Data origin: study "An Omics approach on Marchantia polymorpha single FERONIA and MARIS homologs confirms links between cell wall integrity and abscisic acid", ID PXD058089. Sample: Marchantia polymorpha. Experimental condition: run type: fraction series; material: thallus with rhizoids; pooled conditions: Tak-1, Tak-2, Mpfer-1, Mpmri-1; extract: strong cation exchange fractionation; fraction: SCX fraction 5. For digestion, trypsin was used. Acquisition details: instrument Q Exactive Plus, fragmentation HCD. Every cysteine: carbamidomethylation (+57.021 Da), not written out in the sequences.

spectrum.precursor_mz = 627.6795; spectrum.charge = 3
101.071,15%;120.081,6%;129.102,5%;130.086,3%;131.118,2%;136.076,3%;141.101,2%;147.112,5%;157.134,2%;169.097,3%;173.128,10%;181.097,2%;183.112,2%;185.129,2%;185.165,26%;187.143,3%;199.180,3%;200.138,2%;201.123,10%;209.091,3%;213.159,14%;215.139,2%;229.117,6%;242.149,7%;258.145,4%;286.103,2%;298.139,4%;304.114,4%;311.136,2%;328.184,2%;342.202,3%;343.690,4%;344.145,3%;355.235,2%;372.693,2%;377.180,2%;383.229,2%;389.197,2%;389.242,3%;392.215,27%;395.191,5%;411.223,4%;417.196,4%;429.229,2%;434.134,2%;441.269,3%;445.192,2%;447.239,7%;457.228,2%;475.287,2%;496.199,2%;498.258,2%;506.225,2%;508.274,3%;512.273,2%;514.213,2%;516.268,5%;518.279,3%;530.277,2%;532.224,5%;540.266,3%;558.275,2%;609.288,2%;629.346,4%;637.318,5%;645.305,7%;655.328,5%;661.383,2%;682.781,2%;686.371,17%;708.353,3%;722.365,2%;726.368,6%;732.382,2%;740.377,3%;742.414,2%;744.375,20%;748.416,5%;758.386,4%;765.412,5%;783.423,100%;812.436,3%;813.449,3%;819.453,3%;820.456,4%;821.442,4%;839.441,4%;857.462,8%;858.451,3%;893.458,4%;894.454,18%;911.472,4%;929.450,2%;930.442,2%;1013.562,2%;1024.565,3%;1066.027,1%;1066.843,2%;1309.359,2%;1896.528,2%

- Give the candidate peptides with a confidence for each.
  VLSTDIDLLQPPAELEK - near certain, 99%

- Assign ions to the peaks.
  147.112 is y1 +K, 389.242 is y3 +LE, 518.279 is y4 +E, 686.371 is y6 +PA, 343.690 is y6²⁺, 783.423 is y7 +P, 392.215 is y7²⁺, 911.472 is y8 +Q, 1024.565 is y9 +L, 213.159 is b2 +VL, 516.268 is b5 +STD, 629.346 is b6 +I, 744.375 is b7 +D, 857.462 is b8 +L, 129.102 is y1-H2O, 130.086 is y1-NH3, 258.145 is y2-H2O, 765.412 is y7-H2O, 893.458 is y8-H2O, 894.454 is y8-NH3, 447.239 is y8-H2O²⁺, 732.382 is y13-NH3²⁺, 383.229 is b4-H2O, 498.258 is b5-H2O, 726.368 is b7-H2O, 839.441 is b8-H2O, 185.165 is a2, 141.101 is int. PA-CO, 169.097 is int. PA, 229.117 is int. DI, 242.149 is int. LQ, 286.103 is int. STD-H2O, 298.139 is int. PAE, 304.114 is int. STD, 342.202 is int. IDL, 344.145 is int. DID, 355.235 is int. LLQ, 395.191 is int. PPAE, 411.223 is int. PAEL, 417.196 is int. LSTD, 445.192 is int. TDID, 457.228 is int. DIDL, 508.274 is int. PPAEL, 540.266 is int. PAELE, 637.318 is int. PPAELE, 101.071 is Imm-Q
Another precursor seems to contribute: TVSCADIVTLASSVSIQK (3+, m/z 627.00): 201.123 is b2, 475.287 is y4, 661.383 is y6, 748.416 is y7, 819.453 is y8